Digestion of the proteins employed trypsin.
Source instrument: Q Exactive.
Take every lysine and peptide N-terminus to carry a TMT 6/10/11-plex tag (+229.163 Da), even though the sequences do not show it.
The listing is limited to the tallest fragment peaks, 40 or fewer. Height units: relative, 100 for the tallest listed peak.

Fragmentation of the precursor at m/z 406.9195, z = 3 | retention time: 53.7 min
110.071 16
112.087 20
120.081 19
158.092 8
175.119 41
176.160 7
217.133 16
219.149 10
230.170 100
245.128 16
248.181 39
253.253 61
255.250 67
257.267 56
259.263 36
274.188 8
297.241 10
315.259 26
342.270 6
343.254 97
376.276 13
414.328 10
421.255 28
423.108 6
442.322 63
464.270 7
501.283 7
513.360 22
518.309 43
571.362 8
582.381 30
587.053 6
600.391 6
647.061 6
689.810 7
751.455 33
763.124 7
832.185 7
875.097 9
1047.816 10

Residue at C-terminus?
Arginine, R.

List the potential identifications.
LVASTPFVR
Certainty: 99%

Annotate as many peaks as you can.
112.087 → imm(R-17)
120.081 → imm(F)
158.092 → y1-17
175.119 → y1
217.133 → internal PF-28
230.170 → whole tag
245.128 → internal PF
274.188 → y2
315.259 → a1
343.254 → b1
414.328 → a2
421.255 → y3
442.322 → b2
501.283 → y4-17
513.360 → b3
518.309 → y4
582.381 → b4-18
600.391 → b4

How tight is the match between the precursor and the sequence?
The expected m/z is 406.9184, making the error +2.6 ppm.

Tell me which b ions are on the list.
b1, b2, b3 and b4.

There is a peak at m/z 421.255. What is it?
The peak at m/z 421.255 is the ion y3, which here means the last 3 residues (FVR), charge 1+.

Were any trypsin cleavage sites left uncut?
Zero.